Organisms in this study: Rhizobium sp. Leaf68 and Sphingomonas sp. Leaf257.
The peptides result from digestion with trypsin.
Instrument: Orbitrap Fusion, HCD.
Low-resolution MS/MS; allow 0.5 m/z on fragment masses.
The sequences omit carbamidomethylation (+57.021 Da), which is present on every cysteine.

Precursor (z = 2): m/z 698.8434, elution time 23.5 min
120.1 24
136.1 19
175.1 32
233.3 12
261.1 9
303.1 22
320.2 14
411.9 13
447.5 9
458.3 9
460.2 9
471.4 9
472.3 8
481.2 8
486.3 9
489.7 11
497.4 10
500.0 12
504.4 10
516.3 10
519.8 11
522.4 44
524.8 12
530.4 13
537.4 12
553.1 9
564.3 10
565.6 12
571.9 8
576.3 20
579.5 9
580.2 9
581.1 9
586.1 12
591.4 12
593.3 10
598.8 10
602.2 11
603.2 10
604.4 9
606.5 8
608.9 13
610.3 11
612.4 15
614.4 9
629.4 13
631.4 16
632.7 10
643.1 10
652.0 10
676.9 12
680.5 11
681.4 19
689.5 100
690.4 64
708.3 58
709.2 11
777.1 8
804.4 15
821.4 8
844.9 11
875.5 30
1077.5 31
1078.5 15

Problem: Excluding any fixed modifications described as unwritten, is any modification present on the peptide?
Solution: None.

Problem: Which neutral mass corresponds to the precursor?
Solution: Neutral mass = 2 × (m/z − 1.00728) = 1395.672 Da.

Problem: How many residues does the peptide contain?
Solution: A total of 12 residues.

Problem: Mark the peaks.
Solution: 175.1 -> y1 +R; 689.5 -> y6; 875.5 -> y8 +AD; 1077.5 -> y10 +SD; 320.2 -> b2 +YR; 522.4 -> b4 +SD; 593.3 -> b5 +A; 708.3 -> b6 +D; 821.4 -> b7 +L; 303.1 -> b2-NH3; 576.3 -> b5-NH3 or y5; 804.4 -> y7 or b7-NH3; 709.2 -> b6 iso1; 1078.5 -> y10 iso1

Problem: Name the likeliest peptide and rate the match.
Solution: YRSDADLSQSVR
How sure: 99%
Alternative assignments: nothing close

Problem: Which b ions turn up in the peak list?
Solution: b2, b4, b5, b6 and b7.

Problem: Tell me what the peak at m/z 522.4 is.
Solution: Peak at m/z 522.4, assigned b4: the first 4 residues (YRSD), charge 1+.

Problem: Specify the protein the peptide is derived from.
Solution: Aldo/keto reductase (N4G62_07635, A0ABU5LPP8, Sphingomonas sanguinis), residues 226 to 237 (not unique: other genes encoding it, 2).

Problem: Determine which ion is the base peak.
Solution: At m/z 689.5 the ion is y6, which denotes the last 6 residues (LSQSVR), charge 1+.